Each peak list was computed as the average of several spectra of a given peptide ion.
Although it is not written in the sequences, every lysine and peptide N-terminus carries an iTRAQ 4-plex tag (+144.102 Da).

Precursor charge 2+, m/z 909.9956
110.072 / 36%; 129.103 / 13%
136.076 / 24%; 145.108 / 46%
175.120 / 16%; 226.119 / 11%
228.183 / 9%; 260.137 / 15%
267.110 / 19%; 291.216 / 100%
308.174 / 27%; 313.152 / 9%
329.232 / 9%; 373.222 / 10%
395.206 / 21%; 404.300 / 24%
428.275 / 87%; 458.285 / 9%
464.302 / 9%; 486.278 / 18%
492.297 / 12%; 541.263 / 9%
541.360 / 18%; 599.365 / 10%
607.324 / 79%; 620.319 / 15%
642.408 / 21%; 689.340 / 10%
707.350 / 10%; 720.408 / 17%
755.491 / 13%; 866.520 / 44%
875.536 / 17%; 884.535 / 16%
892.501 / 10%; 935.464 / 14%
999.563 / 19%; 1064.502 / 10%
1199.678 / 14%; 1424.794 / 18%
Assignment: YSPQSIDELTIHK [99%]
Elemental formula: C76[13C]6H131N19[15N]2O25 | Backbone bonds with an ion: 11 of 12
Ions assigned: 110.072 = H immonium | 136.076 = Y immonium | 145.108 = whole tag | 226.119 = int PQ | 291.216 = y1 | 308.174 = b1 | 313.152 = int SPQ | 395.206 = b2 | 428.275 = y2 | 541.263 = int PQSID | 541.360 = y3 | 620.319 = b4 | 642.408 = y4 | 689.340 = b5-H2O | 707.350 = b5 | 755.491 = y5 | 866.520 = y6-H2O | 884.535 = y6 | 935.464 = b7 | 999.563 = y7 | 1064.502 = b8 | 1199.678 = y9 | 1424.794 = y11

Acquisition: Material from Plasmodium falciparum was analysed. Fragmentation: HCD.